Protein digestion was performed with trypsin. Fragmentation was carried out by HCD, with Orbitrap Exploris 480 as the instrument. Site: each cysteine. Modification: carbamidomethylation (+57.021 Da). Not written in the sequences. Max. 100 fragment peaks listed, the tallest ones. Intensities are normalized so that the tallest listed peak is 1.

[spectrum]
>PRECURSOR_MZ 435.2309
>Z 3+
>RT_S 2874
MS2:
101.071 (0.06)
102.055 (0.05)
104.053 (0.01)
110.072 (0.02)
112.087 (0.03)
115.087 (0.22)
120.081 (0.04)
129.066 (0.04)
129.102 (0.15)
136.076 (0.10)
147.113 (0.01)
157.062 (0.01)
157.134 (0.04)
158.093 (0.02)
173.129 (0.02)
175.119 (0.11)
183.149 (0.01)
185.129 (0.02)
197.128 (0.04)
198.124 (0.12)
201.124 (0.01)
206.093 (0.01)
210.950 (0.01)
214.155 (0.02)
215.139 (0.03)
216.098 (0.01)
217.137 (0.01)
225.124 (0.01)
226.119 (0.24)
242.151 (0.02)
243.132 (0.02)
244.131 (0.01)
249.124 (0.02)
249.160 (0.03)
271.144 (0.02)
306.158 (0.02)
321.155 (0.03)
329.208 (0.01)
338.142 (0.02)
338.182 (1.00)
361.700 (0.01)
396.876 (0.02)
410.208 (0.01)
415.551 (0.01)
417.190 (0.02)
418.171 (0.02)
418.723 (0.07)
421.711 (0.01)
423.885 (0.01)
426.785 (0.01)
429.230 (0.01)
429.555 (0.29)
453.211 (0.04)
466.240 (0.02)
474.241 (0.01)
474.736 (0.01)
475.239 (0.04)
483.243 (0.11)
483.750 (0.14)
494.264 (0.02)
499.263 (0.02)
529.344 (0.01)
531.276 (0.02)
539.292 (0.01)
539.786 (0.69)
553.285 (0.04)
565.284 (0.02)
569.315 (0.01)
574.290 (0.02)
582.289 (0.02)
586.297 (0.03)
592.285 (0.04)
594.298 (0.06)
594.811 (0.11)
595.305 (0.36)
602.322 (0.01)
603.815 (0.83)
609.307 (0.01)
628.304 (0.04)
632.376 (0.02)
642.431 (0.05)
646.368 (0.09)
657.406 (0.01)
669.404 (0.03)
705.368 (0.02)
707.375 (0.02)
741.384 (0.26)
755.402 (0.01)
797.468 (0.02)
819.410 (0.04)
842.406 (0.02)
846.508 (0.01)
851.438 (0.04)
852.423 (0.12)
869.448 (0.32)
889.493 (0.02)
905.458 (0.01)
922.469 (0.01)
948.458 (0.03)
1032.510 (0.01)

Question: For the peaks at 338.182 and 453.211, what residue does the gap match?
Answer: gap=115.029; residue=aspartate (D); residue mass=115.027

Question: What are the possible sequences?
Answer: PQLENLRDYR, probability 99%

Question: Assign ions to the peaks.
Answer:
* 338.182 = y2+
* 603.815 = y9++
* 539.786 = y8++
* 595.305 = y9-NH3++
* 429.555 = prec-NH3+++
* 226.119 = b2+
* 483.750 = b8++
* 198.124 = a2+
* 175.119 = y1+
* 483.243 = y7++
* 594.811 = y9-H2O++
* 136.076 = immonium Y
* 418.723 = y6++
* 101.071 = immonium Q
* 102.055 = immonium E
* 475.239 = b8-NH3++
* 453.211 = y3+
* 592.285 = y4-NH3+
* 819.410 = y6-NH3+
* 948.458 = y7-NH3+
* 321.155 = y2-NH3+
* 112.087 = immonium R-NH3
* 215.139 = internal LE-CO
* 499.263 = internal NLRD
* 158.093 = y1-NH3+
* 531.276 = y8-NH3++
* 214.155 = internal QL-CO
* 582.289 = b5+
* 243.132 = internal LE
* 705.368 = y5-NH3+
* 242.151 = internal QL
* 565.284 = b9++
* 609.307 = y4+
* 474.241 = y7-H2O++
* 410.208 = y6-NH3++
* 225.124 = internal LE-H2O
* 429.230 = prec-H2O+++
* 361.700 = y5++

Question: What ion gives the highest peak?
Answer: m/z 338.182, ion y2+, the last 2 residues (YR), charge 1+.